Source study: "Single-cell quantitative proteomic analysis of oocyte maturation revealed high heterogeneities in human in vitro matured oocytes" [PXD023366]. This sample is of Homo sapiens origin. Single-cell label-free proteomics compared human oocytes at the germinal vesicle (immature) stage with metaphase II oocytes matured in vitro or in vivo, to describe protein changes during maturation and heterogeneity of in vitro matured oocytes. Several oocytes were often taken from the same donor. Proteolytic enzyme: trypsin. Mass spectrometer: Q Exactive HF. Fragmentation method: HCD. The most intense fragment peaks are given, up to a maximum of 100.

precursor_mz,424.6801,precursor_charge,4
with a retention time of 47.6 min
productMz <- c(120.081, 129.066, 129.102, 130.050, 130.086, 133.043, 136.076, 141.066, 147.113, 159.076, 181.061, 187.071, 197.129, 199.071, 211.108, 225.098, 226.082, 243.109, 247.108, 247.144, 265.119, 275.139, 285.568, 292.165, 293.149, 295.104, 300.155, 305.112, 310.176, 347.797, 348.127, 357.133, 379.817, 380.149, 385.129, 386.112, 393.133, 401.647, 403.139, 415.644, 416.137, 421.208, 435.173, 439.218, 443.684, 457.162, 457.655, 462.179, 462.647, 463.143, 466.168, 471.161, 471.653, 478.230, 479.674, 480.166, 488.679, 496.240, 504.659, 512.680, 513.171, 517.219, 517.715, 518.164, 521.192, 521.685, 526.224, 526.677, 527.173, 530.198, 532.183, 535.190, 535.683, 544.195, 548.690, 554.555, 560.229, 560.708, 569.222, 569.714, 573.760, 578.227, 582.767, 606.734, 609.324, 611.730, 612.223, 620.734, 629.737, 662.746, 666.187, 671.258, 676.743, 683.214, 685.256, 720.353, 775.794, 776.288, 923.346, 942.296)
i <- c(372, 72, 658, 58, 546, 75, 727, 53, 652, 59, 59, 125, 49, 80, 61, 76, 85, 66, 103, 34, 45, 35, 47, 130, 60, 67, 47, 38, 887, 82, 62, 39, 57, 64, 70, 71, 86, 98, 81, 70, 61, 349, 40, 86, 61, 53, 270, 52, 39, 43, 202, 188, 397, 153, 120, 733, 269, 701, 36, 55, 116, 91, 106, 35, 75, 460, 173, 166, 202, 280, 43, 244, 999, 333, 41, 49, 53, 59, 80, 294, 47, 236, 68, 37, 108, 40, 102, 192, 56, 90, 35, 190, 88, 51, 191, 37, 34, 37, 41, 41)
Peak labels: -
Hits: not identified
Neutral mass: 1694.691 Da